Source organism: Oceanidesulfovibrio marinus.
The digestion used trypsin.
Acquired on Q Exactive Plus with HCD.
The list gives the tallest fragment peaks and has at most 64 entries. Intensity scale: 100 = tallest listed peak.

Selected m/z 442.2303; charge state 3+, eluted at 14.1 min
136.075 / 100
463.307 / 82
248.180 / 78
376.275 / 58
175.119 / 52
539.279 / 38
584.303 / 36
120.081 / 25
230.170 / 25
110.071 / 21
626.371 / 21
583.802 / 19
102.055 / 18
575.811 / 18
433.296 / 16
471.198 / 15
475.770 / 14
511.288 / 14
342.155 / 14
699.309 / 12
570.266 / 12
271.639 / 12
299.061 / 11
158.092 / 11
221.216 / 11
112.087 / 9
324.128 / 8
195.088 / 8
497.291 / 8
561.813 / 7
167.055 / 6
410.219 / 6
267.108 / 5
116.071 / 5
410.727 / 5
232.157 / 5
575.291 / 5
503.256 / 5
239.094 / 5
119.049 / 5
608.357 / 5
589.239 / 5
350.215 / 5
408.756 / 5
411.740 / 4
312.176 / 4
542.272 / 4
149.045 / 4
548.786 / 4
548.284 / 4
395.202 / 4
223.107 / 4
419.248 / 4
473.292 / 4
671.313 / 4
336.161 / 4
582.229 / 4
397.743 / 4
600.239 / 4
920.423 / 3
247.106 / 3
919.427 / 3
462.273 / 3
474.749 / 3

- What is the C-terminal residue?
  K (lysine).

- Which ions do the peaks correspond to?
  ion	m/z
y1 +K[TMT6plex]	376.275
y2 +S	463.307
y2++	232.157
y3 +Y	626.371
b3 +FGH	342.155
b4 +E	471.198
b5 +V	570.266
b6 +E	699.309
y3-H2O	608.357
a5	542.272
a6	671.313
int. GH	195.088
int. HE	267.108
int. GHE	324.128
Imm-E	102.055
Imm-H	110.071
Imm-F	120.081
Imm-Y	136.075
tag ion	230.170

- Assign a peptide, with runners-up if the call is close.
  FGHEVEYSK[TMT6plex] (99%)

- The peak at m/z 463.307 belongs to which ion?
  That peak, m/z 463.307, is y2: the last 2 residues (SK), charge 1+.

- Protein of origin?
  3-isopropylmalate dehydrogenase (leuB, A0A6P1ZGP7), residues 32 to 40.